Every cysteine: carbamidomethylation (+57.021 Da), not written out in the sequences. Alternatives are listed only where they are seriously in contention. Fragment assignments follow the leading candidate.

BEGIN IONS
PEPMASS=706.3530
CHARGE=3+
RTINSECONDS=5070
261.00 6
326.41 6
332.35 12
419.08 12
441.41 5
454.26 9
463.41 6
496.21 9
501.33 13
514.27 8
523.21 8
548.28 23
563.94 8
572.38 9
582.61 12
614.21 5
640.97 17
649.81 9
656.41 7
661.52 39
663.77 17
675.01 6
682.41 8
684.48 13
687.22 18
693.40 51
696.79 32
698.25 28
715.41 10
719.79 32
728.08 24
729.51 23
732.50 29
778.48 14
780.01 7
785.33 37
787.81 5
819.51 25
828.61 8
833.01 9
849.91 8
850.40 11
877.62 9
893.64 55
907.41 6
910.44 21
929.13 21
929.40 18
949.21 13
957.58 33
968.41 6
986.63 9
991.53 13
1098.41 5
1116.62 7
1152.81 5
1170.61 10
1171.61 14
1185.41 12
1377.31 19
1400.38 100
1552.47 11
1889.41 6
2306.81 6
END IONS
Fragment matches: 261.00 y3+; 332.35 y4+; 419.08 y5+; 454.26 b4+; 496.21 y11++; 548.28 y6+; 563.94 b11++; 614.21 b12++; 640.97 b13-H2O++; 649.81 b13++; 661.52 y7+; 684.48 b14-H2O++; 693.40 b14++; 696.79 y15++; 715.41 y8-NH3+; 719.79 b15-H2O++; 732.50 y8+; 785.33 b16++; 819.51 y9+; 850.40 b17++; 893.64 b18++; 910.44 b9-NH3+; 929.13 b19++; 957.58 b20++; 991.53 y11+
Assignment: KPEVTIGSDQATASAIESAGGK
Reliability: 0.99
Calculated monoisotopic mass: 2116.0648 Da | Precursor mass error: -13.0 ppm | Matched intensity: 51% | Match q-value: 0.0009 | Organism: Desulfonema limicola | Neutral mass: 2116.037 Da | Residues whose order the peaks leave open: K1-V4, T5-G7, S8-A11, G21-K22

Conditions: The sample originates from Desulfonema limicola str. Jadebusen. Sample conditions: strain: Jadebusen; material: cells; extract: whole-cell urea/thiourea lysate, tryptic in-solution digest (shotgun). Digestion protease: trypsin. The peptides were measured on Bruker Daltonics amaZon series. Expect fragment mass errors of up to 0.5 m/z.